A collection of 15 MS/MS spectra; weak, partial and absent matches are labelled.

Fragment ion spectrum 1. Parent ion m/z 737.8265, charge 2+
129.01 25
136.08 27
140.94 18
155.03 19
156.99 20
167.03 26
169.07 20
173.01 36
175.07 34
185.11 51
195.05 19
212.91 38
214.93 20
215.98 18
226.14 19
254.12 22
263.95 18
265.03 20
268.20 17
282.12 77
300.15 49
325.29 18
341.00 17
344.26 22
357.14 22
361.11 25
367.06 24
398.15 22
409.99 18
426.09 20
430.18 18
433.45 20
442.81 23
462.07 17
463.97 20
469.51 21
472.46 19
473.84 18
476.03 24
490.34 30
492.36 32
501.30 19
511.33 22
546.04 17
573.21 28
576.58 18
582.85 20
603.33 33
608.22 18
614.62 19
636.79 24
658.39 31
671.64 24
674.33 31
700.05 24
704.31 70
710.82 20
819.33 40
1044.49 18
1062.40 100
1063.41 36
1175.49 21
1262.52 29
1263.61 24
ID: DPSIY[Phospho]DTLESVR (95%)
From protein: General receptor for phosphoinositides 1-associated scaffold protein (Tamalin, Q9JJA9); Position in protein: 232-243
Peak annotations:
156.99 y1-H2O
175.07 y1
185.11 a2
195.05 b2-H2O
212.91 b2
282.12 b3-H2O
300.15 b3
361.11 y3
490.34 y4
603.33 y5
704.31 y6
819.33 y7
1062.40 y8
1063.41 y8 isotope
1175.49 y9
1262.52 y10
1263.61 y10 isotope

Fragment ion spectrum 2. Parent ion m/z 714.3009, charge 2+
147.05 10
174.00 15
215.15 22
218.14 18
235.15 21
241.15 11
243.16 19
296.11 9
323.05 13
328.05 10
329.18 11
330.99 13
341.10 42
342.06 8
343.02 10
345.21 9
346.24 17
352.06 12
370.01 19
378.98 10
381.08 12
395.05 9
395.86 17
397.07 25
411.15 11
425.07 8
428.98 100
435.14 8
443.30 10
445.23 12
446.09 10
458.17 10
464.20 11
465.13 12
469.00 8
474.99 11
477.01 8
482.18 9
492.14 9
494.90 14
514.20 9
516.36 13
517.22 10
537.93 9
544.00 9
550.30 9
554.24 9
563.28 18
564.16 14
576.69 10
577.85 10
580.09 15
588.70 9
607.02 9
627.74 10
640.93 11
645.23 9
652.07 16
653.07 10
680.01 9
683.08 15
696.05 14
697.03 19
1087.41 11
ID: IEES[Phospho]DEEAVQAK (99%)
From protein: Lysine-specific demethylase 2A (Kdm2a, P59997); Position in protein: 689-700
Peak annotations:
147.05 y1
215.15 a2
218.14 y2
243.16 b2
329.18 y3-NH3
346.24 y3
445.23 y4 or y8++
516.36 y5
645.23 y6
1087.41 y10-H3PO4

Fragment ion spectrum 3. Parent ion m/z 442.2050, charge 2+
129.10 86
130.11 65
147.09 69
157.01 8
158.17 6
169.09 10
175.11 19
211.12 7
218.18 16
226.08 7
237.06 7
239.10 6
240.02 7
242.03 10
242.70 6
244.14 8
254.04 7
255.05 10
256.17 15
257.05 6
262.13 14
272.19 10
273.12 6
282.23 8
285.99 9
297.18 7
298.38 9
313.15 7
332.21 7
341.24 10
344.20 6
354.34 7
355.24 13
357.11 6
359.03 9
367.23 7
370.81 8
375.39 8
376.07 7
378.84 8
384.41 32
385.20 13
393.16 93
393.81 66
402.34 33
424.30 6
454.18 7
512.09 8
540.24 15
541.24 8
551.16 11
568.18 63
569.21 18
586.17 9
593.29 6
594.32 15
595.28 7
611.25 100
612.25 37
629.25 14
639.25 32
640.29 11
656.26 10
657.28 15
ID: RVES[Phospho]GGAK (99%)
From protein: Protein CASC3 (Casc3, Q8K3W3); Position in protein: 62-69
Peak annotations:
129.10 a1 or y1-H2O
147.09 y1
218.18 y2
239.10 b2-NH3
256.17 b2
332.21 y4
357.11 a3
367.23 b3-H2O
393.16 p-H3PO4++
454.18 b4-H3PO4
568.18 b6-H3PO4
569.21 b6-H3PO4 isotope
629.25 y7-H3PO4
639.25 b7-H3PO4
640.29 b7-H3PO4 isotope

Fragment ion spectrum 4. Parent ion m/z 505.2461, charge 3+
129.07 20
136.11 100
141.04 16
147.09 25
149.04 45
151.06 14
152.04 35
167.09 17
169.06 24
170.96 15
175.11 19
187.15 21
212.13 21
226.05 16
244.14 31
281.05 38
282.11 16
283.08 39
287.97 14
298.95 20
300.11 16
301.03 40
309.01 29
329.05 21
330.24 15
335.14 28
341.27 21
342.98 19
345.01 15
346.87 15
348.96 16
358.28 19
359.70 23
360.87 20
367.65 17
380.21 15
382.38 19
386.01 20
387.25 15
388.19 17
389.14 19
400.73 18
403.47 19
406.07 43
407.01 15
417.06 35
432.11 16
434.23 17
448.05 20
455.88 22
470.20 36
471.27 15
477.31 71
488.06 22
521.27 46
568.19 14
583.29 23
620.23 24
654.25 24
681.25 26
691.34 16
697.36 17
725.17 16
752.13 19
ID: S[Phospho]REDLAAAVSVSTK (99%)
From protein: Tight junction protein 2 (Tjp2, Q9Z0U1); Position in protein: 684-697
Peak annotations:
129.07 y1-H2O
147.09 y1
335.14 y3
341.27 b5++
417.06 y9++
434.23 y4
470.20 b4-H3PO4
471.27 b4-H3PO4 isotope
521.27 y5
568.19 b4
583.29 b5-H3PO4
654.25 b6-H3PO4
681.25 b5
691.34 y7

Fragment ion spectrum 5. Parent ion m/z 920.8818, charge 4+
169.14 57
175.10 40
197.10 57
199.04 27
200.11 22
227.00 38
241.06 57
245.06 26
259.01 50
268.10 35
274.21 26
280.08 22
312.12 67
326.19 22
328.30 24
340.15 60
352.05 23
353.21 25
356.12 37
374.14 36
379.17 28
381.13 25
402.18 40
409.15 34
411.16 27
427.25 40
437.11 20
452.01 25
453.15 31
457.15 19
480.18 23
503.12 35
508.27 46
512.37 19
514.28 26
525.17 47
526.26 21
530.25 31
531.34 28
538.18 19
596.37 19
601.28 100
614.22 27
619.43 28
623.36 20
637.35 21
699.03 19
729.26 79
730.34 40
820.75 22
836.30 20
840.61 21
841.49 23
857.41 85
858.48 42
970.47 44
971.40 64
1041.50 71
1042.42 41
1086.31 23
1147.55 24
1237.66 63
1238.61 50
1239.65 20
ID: no reliable match

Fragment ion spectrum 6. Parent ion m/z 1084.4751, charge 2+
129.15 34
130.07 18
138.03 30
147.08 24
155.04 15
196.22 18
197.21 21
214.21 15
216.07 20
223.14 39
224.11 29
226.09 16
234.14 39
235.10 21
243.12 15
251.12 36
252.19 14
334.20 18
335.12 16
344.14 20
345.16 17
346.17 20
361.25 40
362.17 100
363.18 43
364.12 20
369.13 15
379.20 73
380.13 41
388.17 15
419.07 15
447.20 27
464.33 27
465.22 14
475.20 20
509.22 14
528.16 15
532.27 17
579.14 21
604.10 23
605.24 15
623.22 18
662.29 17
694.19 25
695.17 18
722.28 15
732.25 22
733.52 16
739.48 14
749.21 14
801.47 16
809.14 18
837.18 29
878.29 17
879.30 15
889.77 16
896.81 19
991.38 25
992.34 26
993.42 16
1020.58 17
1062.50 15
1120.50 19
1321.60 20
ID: no peptide assigned

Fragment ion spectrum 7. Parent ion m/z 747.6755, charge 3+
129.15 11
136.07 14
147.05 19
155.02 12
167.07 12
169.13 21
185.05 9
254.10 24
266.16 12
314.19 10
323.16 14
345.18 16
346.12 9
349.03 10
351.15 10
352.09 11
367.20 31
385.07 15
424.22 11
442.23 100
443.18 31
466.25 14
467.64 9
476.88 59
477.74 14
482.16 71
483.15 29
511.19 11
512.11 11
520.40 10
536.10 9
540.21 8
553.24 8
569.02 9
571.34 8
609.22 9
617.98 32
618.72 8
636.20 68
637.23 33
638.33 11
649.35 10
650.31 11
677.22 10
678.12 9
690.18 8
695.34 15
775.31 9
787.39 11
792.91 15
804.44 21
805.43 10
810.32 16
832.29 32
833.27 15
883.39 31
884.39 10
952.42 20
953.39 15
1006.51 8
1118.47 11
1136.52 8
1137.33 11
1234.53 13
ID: none found

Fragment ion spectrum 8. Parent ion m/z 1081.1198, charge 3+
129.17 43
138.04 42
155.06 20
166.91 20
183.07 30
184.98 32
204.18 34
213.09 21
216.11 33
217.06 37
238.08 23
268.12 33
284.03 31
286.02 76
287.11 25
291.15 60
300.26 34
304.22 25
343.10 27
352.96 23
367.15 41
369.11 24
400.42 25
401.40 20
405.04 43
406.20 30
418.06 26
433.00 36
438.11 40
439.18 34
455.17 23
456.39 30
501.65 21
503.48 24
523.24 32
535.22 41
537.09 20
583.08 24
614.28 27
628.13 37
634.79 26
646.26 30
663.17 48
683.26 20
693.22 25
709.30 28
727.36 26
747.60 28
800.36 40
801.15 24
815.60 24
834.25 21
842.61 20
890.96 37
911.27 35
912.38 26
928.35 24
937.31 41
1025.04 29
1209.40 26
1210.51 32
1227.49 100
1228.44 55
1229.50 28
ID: unassigned

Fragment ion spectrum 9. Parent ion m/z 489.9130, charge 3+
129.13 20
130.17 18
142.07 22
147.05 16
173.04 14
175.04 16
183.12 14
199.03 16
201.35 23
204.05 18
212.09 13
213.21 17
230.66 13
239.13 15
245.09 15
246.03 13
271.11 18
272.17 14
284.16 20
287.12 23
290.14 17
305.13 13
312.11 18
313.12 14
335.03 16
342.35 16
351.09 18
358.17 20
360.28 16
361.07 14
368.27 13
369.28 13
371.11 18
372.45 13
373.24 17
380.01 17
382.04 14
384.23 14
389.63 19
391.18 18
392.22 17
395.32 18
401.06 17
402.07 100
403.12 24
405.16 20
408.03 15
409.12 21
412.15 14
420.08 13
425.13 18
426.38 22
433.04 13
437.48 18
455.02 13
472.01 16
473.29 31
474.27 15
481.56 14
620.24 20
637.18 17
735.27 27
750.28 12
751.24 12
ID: KLS[Phospho]NPDIFAPTGK (99%)
From protein: Microtubule-associated serine/threonine-protein kinase 2 (Mast2, Q60592); Position in protein: 12-24
Peak annotations:
147.05 y1
204.05 y2
213.21 b4-H3PO4++
287.12 y3-H2O
305.13 y3
368.27 b6++
402.07 y4
403.12 y4 isotope
409.12 b3
473.29 y5 or y9++
620.24 b5 or y6
735.27 b6

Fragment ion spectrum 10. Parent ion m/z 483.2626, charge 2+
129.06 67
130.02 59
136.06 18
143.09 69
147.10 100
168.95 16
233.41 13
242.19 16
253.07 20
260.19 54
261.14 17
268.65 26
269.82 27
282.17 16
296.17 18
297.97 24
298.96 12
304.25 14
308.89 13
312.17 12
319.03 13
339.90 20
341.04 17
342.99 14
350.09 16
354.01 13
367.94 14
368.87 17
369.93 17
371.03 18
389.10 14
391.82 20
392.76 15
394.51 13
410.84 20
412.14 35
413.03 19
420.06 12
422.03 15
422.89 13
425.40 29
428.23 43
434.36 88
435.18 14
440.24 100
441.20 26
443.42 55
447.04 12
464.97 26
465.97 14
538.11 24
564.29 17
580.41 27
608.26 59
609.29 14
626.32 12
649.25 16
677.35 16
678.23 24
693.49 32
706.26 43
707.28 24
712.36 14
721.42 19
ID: LRTS[Phospho]PALK (95%) or LRT[Phospho]SPALK (5%)
From protein: Centrosomal protein of 170 kDa (Cep170, Q6A065); Position in protein: 1247-1254
Peak annotations for the leading candidate:
129.06 y1-H2O
147.10 y1
242.19 a2
253.07 b2-NH3
260.19 y2
428.23 y4
434.36 p-H3PO4++
440.24 b4-H3PO4
441.20 b4-H3PO4 isotope
538.11 b4
608.26 b6-H3PO4
609.29 b6-H3PO4 isotope
678.23 y6-H2O or a6
706.26 b6
707.28 b6 isotope
721.42 b7-H3PO4

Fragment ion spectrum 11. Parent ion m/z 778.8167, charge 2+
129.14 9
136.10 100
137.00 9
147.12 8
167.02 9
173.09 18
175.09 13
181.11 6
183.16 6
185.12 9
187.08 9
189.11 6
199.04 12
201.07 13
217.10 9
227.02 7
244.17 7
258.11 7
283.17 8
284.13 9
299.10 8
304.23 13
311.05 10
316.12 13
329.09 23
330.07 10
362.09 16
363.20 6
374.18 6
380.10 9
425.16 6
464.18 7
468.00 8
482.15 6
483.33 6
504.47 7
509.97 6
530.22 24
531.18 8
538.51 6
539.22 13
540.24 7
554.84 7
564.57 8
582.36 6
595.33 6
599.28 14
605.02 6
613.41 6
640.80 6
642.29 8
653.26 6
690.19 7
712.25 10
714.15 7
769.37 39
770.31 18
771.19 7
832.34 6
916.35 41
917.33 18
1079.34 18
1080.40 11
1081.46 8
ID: ESYYFGLS[Phospho]PEER (99%)
From protein: OTU domain-containing protein 4 (Otud4, B2RRE7); Position in protein: 435-446
Peak annotations:
136.10 Imm-Y
175.09 y1
189.11 a2
199.04 b2-H2O
217.10 b2
304.23 y2
362.09 b3-H2O
380.10 b3
530.22 y4
531.18 y4 isotope
599.28 y5-H3PO4
690.19 b5
712.25 y6-H3PO4
769.37 y7-H3PO4
770.31 y7-H3PO4 isotope
832.34 a7
916.35 y8-H3PO4
917.33 y8-H3PO4 isotope
1079.34 y9-H3PO4
1080.40 y9-H3PO4 isotope

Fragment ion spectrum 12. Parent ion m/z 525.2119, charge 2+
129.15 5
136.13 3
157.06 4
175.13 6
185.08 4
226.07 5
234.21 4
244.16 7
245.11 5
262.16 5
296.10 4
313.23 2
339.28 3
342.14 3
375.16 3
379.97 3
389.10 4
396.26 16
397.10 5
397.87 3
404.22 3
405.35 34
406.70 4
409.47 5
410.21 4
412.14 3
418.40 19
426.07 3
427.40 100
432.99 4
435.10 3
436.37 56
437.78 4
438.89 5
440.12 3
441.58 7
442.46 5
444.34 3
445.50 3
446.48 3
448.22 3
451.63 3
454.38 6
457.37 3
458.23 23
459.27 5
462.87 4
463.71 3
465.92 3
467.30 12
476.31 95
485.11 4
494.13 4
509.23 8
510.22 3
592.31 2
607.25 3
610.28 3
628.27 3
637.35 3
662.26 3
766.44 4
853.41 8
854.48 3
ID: S[Phospho]RTS[Phospho]PVSR (85%) or SRT[Phospho]S[Phospho]PVSR (10%)
From protein: Serine/arginine repetitive matrix protein 2 (Srrm2, Q8BTI8); Position in protein: 1846-1853
Peak annotations for the leading candidate:
175.13 y1
226.07 b2-H3PO4
244.16 y2-H2O
262.16 y2
458.23 y4
459.27 y4 isotope
476.31 p-H3PO4++
494.13 b4-H3PO4
607.25 y5-H2O
628.27 y6-H3PO4

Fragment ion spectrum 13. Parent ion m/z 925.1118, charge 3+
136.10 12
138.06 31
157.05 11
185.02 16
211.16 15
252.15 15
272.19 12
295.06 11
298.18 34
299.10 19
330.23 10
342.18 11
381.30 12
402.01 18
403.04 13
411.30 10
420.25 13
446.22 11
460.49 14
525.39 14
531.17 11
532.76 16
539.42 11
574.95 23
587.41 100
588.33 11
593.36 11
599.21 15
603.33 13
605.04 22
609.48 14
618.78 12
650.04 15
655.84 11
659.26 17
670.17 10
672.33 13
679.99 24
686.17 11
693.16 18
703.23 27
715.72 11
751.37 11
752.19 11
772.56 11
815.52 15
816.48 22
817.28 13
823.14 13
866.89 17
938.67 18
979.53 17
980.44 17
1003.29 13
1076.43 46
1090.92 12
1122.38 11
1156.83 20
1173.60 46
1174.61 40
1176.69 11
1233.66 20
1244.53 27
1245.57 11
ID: SPLLS[Phospho]ASHSGNVTPTAPPYLQESSPR (35%) or SPLLSAS[Phospho]HSGNVTPTAPPYLQESSPR (20%) or SPLLSASHS[Phospho]GNVTPTAPPYLQESSPR (20%) or SPLLSASHSGNVT[Phospho]PTAPPYLQESSPR (20%)
From protein: Type 2 phosphatidylinositol 4,5-bisphosphate 4-phosphatase (Pip4p2, Q9CZX7); Position in protein: 10-35
Peak annotations for the leading candidate:
136.10 Imm-Y
157.05 a2 or y1-H2O
185.02 b2
272.19 y2
298.18 b3
342.18 y3-NH3
411.30 b4
446.22 y4
460.49 b10-H3PO4++
587.41 y10++
686.17 y6-NH3
703.23 y6
772.56 y14++
816.48 y7
979.53 y8 or b19++
1076.43 y9
1173.60 y10
1174.61 y10 isotope
1244.53 y11
1245.57 y11 isotope

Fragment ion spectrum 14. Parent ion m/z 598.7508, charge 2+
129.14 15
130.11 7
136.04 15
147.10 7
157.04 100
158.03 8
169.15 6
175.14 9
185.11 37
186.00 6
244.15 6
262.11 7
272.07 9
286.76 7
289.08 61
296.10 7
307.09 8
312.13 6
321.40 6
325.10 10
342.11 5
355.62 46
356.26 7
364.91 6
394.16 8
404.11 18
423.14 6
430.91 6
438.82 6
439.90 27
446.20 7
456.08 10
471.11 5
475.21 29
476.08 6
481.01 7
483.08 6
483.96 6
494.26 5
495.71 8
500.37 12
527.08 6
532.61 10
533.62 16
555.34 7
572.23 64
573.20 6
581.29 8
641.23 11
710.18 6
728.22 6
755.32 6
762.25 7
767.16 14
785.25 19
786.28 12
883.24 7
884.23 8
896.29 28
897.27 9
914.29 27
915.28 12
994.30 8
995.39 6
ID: AIEGSS[Phospho]PADNR (85%) or AIEGS[Phospho]SPADNR (15%)
From protein: Phosphatidylinositol-3,5-bisphosphate 3-phosphatase MTMR6 (Mtmr6, Q8VE11); Position in protein: 580-590
Peak annotations for the leading candidate:
157.04 a2 or y1-H2O
175.14 y1
185.11 b2
272.07 y2-NH3
286.76 y5++
289.08 y2
296.10 b3-H2O
404.11 y3
475.21 y4
476.08 y4 isotope
527.08 b6-H3PO4
572.23 y5
573.20 y5 isotope
641.23 y6-H3PO4
728.22 y7-H3PO4
785.25 y8-H3PO4
786.28 y8-H3PO4 isotope
883.24 y8
914.29 y9-H3PO4
915.28 y9-H3PO4 isotope

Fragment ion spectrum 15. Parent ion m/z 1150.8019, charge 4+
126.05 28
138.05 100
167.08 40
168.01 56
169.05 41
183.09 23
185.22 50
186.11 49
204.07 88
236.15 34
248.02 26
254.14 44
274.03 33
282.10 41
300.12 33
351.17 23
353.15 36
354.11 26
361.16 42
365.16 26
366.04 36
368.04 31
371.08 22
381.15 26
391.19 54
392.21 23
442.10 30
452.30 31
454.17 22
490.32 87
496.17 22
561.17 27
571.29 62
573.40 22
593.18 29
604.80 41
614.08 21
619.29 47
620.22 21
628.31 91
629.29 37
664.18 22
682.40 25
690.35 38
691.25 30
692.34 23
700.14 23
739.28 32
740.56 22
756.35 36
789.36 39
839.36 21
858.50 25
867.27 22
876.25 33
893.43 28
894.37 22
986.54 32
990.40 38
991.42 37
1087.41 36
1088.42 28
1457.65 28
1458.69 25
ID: no reliable match

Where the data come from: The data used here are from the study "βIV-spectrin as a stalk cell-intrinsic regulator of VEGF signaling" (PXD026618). Taxon: Mus musculus. Instrument: Orbitrap Fusion Lumos. Low-resolution MS/MS; allow 0.5 m/z on fragment masses.